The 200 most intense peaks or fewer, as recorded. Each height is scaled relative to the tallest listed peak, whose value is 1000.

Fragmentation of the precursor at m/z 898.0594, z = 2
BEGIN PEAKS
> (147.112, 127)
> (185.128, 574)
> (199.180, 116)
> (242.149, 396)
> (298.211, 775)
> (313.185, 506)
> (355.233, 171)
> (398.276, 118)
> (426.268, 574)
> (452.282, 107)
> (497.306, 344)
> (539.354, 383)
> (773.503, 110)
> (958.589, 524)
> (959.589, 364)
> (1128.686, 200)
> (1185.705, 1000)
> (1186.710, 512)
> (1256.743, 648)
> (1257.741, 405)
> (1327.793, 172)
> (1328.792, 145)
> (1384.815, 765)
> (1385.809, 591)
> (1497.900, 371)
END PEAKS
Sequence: IAILGAAGGIGQSLSLLLK [confident, 99%]
Chemical formula: C82H147N21O23 | Theoretical neutral mass: 1794.0979 Da | Precursor mass error: +3.6 ppm | Matched intensity: 87% | Backbone bonds with an ion: 10 of 18 | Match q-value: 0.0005 | From protein: Malate dehydrogenase, cytoplasmic (MDH2, P22133) | Organism: Saccharomyces cerevisiae | Precursor neutral mass: 1794.104 Da | Stretches of unproven order: I1-A2, G9-I10, G11-Q12, S13-L18
Ion assignments: {"147.112": "y1", "773.503": "y7", "958.589": "y9", "1128.686": "y11", "1185.705": "y12", "1256.743": "y13", "1327.793": "y14", "1384.815": "y15", "1497.900": "y16", "185.128": "b2", "298.211": "b3", "539.354": "b6", "242.149": "internal LGA", "313.185": "internal LGAA", "355.233": "internal AILG", "959.589": "y9 isotope", "1186.710": "y12 isotope", "1257.741": "y13 isotope", "1328.792": "y14 isotope", "1385.809": "y15 isotope"}

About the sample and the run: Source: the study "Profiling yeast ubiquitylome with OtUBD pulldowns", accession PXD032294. Taxon: Saccharomyces cerevisiae. Sample conditions: material: whole cell lysate, affinity pulldown eluate; medium: YPD; time: mid-exponential phase. Proteins were subjected to digestion with trypsin. Instrument for these spectra: Q Exactive.